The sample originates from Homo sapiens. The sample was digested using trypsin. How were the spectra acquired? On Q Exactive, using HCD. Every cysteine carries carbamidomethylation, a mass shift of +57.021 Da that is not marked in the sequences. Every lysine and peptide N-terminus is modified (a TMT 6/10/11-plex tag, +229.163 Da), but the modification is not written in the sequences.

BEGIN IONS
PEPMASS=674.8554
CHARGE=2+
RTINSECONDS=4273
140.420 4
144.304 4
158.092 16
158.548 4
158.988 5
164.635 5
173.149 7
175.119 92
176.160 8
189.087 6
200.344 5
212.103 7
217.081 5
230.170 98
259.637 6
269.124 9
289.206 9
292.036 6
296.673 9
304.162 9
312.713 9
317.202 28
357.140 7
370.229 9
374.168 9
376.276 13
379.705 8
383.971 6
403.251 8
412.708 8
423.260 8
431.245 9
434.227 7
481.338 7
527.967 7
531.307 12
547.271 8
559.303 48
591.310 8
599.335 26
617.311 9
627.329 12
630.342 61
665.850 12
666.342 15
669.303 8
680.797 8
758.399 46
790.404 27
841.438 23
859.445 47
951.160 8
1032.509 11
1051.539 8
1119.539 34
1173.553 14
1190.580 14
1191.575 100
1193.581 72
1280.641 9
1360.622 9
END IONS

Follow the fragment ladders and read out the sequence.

The precursor at m/z 674.8554, charge 2+, has a neutral mass of 1347.696 Da.

We read the y series from the C-terminus, starting from water plus a proton (19.018):
y1 175.119: +156.101 = R
y2 304.162: +129.043 = E
y? 591.310: +287.148 = tentatively M + R, order unknown
y? 790.404: +199.094 = tentatively A + Q, order unknown
y? 1032.509: +242.105 = tentatively N + Q, order unknown
Beyond the last y ion, up to the whole peptide (MH+): 316.19 = S with the terminal +229.16

b ladder, read from the N-terminal end, beginning with a proton (1.007):
b1 317.202: +316.195 = S with the terminal +229.16
b2 431.245: +114.043 = N
b3 559.303: +128.058 = Q
b4 630.342: +71.039 = A
b5 758.399: +128.057 = Q
b6 859.445: +101.046 = T

The complement of y 304.162 lies 186.10 from b 859.445: tentatively S + V, order unknown

Together the steps give SNQAQT<186.10>ER, with each open stretch written as its mass.

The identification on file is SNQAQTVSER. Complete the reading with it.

- VS: calculated 186.100, observed 186.10
Whole peptide: calculated 1347.695 Da, measured 1347.696.

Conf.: high
Identified fragments:
230.170: whole tag
175.119: y1
630.342: b4
559.303: b3
859.445: b6
758.399: b5
317.202: b1
790.404: y7
841.438: b6-H2O
158.092: y1-NH3
666.342: precursor-NH3++
531.307: a3
665.850: precursor-H2O++
1032.509: y9
289.206: a1
431.245: b2
374.168: y3-NH3
304.162: y2
403.251: a2
591.310: y5
189.087: int(SE-CO)
217.081: int(SE)